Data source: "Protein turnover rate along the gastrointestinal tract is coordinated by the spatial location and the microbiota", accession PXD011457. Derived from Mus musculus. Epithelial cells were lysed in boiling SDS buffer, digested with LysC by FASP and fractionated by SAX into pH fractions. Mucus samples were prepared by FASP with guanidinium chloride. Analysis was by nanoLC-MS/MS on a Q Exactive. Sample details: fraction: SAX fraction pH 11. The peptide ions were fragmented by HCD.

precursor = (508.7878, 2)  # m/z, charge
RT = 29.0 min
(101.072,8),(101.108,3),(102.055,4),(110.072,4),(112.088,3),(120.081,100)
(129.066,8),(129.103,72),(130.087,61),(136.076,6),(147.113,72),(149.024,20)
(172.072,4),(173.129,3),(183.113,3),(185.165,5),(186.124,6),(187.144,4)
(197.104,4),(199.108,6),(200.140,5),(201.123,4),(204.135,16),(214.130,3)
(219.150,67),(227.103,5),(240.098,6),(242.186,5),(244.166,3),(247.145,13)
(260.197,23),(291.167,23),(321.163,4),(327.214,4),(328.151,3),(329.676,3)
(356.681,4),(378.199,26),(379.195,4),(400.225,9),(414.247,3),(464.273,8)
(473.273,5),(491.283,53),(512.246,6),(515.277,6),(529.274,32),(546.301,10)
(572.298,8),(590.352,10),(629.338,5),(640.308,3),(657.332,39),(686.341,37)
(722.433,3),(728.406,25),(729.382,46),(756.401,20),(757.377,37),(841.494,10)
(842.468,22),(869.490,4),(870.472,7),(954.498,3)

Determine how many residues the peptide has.
The peptide has 10 residues.

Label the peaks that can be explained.
101.108 imm(K) | 112.088 imm(R-NH3) | 129.103 y1-H2O+ | 130.087 y1-NH3+ | 147.113 y1+ | 197.104 b2-NH3+ | 214.130 b2+ | 242.186 y2-H2O+ | 260.197 y2+ | 379.195 b8++ | 515.277 b5+ | 572.298 b6+ | 686.341 b7+ | 729.382 a8+ | 757.377 b8+

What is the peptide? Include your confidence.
{"GRGMLGNAIK": 0.99}

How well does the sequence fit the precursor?
The calculated m/z equals 508.7871; accordingly, the error equals +1.3 ppm.

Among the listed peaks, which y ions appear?
y1 and y2.

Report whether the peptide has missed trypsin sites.
Yes; the enzyme missed 1, after R2.

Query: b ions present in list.
b2, b5, b6, b7 and b8.